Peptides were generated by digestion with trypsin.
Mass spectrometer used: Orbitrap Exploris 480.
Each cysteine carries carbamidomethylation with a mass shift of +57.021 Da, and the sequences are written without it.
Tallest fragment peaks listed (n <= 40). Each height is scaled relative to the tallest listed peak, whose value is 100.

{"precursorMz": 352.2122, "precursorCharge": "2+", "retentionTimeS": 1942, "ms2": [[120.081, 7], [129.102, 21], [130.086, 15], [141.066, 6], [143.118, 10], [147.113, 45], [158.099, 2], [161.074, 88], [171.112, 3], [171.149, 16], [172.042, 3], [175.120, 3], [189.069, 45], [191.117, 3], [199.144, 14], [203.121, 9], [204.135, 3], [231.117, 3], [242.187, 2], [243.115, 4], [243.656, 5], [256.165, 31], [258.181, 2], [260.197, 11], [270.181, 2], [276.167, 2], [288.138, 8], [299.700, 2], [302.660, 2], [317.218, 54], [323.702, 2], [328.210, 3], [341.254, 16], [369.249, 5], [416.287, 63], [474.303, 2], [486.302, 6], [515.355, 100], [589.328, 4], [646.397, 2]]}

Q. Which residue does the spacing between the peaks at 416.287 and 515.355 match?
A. The step is 99.068; valine (V) has residue mass 99.068 and matches it.

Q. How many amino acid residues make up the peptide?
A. A total of 7 residues.

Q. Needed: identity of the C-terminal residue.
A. Lysine, K.

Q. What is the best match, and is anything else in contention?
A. GMVVGIK - firm, 99%

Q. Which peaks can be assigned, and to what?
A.
  129.102 y1-18
  130.086 y1-17
  143.118 GI-28 internal
  147.113 y1
  161.074 a2
  171.112 GI internal
  171.149 VV-28 internal
  189.069 b2
  199.144 VV internal
  203.121 MV-28 internal
  231.117 MV internal
  242.187 y2-18
  256.165 VVG internal
  258.181 y5^2+
  260.197 y2
  270.181 VGI internal
  288.138 b3
  317.218 y3
  323.702 y6^2+
  369.249 VVGI internal
  416.287 y4
  515.355 y5
  646.397 y6

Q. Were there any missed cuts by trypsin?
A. Count: 0.

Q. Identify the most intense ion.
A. The peak at m/z 515.355 is y5: the last 5 residues (VVGIK), charge 1+.